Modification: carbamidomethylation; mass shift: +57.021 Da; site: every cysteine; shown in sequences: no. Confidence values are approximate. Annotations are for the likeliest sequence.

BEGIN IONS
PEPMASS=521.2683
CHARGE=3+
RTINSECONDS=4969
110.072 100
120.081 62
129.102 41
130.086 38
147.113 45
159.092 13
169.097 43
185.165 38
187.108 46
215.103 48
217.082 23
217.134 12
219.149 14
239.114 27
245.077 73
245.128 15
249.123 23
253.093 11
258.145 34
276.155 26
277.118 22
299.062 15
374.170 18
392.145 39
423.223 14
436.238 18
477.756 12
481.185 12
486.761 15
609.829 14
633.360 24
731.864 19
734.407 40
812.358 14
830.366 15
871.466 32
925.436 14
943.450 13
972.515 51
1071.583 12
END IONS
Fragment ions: H immonium (110.072); F immonium (120.081); y1-H2O (129.102); y1-NH3 (130.086); y1 (147.113); a2 (187.108); b2 (215.103); DE-CO internal (217.082); PF-CO internal (217.134); TH internal (239.114); DE internal (245.077); PF internal (245.128); EF-CO internal (249.123); y2-H2O (258.145); y2 (276.155); EF internal (277.118); PFE internal (374.170); DEF internal (392.145); y3 (423.223); y7++ (436.238); y8-H2O++ (477.756); y8++ (486.761); y10++ (609.829); y5 (633.360); y12++ (731.864); y6 (734.407); y7 (871.466); y8 (972.515); y9 (1071.583)
Proposed sequence: VDEFVTHTLPFEK (confidence 99%)
Calculated mass: 1560.7824 Da; Intensity explained: 82%; Measured neutral mass: 1560.783 Da; Order taken from the database: L9-P10

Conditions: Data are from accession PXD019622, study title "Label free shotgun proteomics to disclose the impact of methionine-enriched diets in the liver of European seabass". The sample derives from Dicentrarchus labrax. Liver protein extracted in urea/thiourea/CHAPS, 2-D cleanup, SP3 preparation, Trypsin/LysC digestion; nanoLC on 50 cm C18 EASY-Spray column coupled to Q Exactive, positive DDA top-10 HCD; TOP3 precursor-intensity label-free quantification. Recorded for this sample: material: liver; time: 85 days of feeding. For digestion, trypsin was used. Acquisition was done on Q Exactive.